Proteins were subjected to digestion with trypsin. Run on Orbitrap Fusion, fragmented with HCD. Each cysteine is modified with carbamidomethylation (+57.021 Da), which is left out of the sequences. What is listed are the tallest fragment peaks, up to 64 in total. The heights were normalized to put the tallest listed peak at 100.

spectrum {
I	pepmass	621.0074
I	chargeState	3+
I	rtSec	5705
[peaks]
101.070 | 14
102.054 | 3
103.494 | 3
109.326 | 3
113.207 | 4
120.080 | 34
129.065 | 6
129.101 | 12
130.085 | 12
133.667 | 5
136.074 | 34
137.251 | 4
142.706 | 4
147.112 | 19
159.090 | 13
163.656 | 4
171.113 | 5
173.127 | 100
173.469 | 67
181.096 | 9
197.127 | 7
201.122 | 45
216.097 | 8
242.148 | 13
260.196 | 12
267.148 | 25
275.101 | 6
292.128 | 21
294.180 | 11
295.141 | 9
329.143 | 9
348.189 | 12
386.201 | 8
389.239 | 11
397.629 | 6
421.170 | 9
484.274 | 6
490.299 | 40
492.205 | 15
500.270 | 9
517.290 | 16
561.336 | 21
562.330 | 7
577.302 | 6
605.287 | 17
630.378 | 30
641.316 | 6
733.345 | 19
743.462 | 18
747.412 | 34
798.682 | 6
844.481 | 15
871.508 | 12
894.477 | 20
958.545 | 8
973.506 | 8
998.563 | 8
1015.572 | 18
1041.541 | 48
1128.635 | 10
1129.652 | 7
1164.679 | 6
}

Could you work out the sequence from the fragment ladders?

The precursor m/z of 621.0074 at charge 3+ translates to a neutral mass of 1860.000 Da.

From a start of water plus a proton (19.018), the y ions read from the C-terminal end:
y1 147.112: +128.094 = K
y2 260.196: +113.084 = L/I
y3 389.239: +129.043 = E
y4 517.290: +128.051 = Q
y5 630.378: +113.088 = L/I
y6 743.462: +113.084 = L/I
y8 958.545: +215.083 = a gap that may be N + T, or Q + S (this step gives no order)
y9 1015.572: +57.027 = G
Remaining mass between the last y ion and MH+: 845.44 = a gap (residues unknown)

b ladder, starting at 1.007 for a proton, read from the N-terminus:
b2 292.128: +291.121 = a gap that may be Q + Y (this step gives no order)
b3 421.170: +129.042 = E
b4 492.205: +71.035 = A
b5 605.287: +113.082 = L/I
b6 733.345: +128.058 = Q

Between the cleavages of b 733.345 and y 1015.572, by the precursor mass: 113.10 = L/I

That gives <291.121>EALQLG<215.083>LLQELK; these steps do not settle the rest. Leu and Ile weigh the same, so both are written L.

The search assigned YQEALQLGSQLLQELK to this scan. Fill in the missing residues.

- YQ: calculated 291.122, observed 291.121
- SQ: calculated 215.091, observed 215.083
Calculated mass 1859.999 Da; observed 1860.000 Da.

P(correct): 0.99
Marked peaks:
* 101.070 = imm(Q)
* 102.054 = imm(E)
* 129.101 = y1-18
* 130.085 = y1-17
* 136.074 = imm(Y)
* 147.112 = y1
* 260.196 = y2
* 275.101 = b2-17
* 292.128 = b2
* 329.143 = int. QEA
* 386.201 = int. QLGS
* 389.239 = y3
* 421.170 = b3
* 484.274 = int. LLQE
* 492.205 = b4
* 500.270 = y4-17
* 517.290 = y4
* 605.287 = b5
* 630.378 = y5
* 733.345 = b6
* 743.462 = y6
* 958.545 = y8
* 1015.572 = y9